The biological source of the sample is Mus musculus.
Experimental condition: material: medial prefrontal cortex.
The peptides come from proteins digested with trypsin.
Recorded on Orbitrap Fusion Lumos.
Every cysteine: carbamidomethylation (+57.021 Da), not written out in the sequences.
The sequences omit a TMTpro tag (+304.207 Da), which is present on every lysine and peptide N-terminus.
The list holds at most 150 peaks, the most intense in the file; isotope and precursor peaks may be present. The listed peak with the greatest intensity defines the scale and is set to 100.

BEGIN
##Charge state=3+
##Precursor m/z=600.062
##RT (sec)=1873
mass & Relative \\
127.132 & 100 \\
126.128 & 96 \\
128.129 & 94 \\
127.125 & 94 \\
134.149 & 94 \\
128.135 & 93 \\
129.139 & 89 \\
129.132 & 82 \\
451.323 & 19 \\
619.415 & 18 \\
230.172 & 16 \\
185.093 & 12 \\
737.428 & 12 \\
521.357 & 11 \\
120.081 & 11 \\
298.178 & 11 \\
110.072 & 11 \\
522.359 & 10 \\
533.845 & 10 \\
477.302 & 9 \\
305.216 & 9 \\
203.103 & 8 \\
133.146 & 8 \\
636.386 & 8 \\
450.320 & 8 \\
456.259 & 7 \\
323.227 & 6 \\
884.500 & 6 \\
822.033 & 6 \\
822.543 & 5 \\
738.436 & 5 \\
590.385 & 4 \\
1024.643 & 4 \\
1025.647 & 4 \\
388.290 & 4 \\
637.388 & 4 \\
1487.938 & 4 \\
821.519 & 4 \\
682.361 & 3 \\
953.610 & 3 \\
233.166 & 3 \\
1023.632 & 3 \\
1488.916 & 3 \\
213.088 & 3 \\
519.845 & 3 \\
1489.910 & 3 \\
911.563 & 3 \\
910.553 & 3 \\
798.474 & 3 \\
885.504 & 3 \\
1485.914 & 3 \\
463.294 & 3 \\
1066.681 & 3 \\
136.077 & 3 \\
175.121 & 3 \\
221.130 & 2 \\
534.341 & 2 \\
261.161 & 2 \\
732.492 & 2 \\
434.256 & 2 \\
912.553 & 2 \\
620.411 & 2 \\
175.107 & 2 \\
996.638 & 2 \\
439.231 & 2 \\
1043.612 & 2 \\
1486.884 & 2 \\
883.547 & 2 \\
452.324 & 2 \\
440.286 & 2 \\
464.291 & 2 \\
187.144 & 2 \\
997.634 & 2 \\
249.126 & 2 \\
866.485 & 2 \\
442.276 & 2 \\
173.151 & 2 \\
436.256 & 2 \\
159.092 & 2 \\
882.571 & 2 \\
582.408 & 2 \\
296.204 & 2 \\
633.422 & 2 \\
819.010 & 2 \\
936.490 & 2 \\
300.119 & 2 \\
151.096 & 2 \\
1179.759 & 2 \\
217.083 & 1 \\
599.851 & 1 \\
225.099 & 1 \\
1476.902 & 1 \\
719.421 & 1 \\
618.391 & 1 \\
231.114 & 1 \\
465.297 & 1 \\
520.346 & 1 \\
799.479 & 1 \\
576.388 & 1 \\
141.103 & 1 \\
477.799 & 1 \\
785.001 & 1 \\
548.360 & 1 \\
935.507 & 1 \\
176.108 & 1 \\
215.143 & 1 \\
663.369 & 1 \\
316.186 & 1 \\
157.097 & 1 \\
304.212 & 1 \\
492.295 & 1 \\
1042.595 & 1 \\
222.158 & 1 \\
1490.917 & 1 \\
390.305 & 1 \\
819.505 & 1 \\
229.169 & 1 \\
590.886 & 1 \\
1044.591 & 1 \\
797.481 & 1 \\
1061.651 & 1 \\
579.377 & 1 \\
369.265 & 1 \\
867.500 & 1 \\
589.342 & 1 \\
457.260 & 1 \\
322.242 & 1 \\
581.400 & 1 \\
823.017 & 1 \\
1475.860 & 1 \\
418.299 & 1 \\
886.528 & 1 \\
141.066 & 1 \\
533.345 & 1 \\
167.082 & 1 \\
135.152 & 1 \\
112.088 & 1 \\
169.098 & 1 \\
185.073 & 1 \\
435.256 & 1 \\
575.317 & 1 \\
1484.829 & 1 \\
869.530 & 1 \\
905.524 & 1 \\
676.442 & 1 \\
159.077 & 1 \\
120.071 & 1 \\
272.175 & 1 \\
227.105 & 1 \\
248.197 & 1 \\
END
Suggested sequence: KSELLPAK
Chance of being right: 0.95
Runners-up: none found
Formula: C64[13C]21H147N13[15N]6O21
Bonds covered: 5 of 7
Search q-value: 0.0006
Measured neutral mass: 1797.164 Da
Annotated peaks:
127.132 → reporter
126.128 → reporter
128.129 → reporter
127.125 → reporter
134.149 → reporter
128.135 → reporter
129.139 → reporter
129.132 → reporter
451.323 → y1+
619.415 → y3+
533.845 → b4++
477.302 → b3++
305.216 → cleaved tag
133.146 → reporter
590.385 → b5++
953.610 → b3+
1066.681 → b4+
732.492 → y4+
452.324 → y1+ isotope
1179.759 → b5+
477.799 → b3++ isotope
590.886 → b5++ isotope
1061.651 → y7+
369.265 → b1++
135.152 → reporter